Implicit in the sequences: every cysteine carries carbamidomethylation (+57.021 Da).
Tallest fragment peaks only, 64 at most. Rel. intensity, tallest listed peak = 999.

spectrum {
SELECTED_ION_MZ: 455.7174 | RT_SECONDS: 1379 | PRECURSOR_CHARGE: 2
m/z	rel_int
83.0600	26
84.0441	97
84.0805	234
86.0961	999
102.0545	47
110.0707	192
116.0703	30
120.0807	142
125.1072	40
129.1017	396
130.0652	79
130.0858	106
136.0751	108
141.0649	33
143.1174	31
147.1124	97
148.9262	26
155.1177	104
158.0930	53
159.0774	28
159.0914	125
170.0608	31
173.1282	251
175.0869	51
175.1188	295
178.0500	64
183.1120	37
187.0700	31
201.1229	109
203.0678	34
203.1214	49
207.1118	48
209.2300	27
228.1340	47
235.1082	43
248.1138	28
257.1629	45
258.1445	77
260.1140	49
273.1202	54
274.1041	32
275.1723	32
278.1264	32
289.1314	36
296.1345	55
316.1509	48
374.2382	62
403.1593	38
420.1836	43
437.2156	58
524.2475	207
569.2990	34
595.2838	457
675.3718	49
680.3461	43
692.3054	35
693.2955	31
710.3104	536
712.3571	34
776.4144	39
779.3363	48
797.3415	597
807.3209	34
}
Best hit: LSDASFDR
Estimated confidence: 0.99
Modified residues: none | Monoisotopic mass: 909.4192 Da | Mass error: +1.1 ppm | Share of listed intensity explained: 61% | Protein match: Nrap protein (TGME49_207720, S8GKT4) | Observed mass: 909.420 Da | Stretches of unproven order: F6-D7
Peak assignments: {"imm. L/I": 86.0961, "imm. F": 120.0807, "int(AS-H2O)": 141.0649, "y_1-NH3": 158.0930, "int(AS)": 159.0774, "a_2": 173.1282, "y_1": 175.1188, "b_2-H2O": 183.1120, "int(DA)": 187.0700, "b_2": 201.1229, "int(SD)": 203.0678, "int(SF-CO)": 207.1118, "int(SF)": 235.1082, "y_2-NH3": 273.1202, "int(SDA)": 274.1041, "b_3": 316.1509, "y_3-NH3": 420.1836, "y_3": 437.2156, "y_4": 524.2475, "y_5": 595.2838, "y_6-H2O": 692.3054, "y_6": 710.3104, "y_7-H2O": 779.3363, "y_7": 797.3415}

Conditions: Sampled organism(s): Toxoplasma gondii ME49. Conditions of this sample: strain: ME49; extract: in-gel tryptic digest. Digestion was done with trypsin. Which instrument? Orbitrap Eclipse.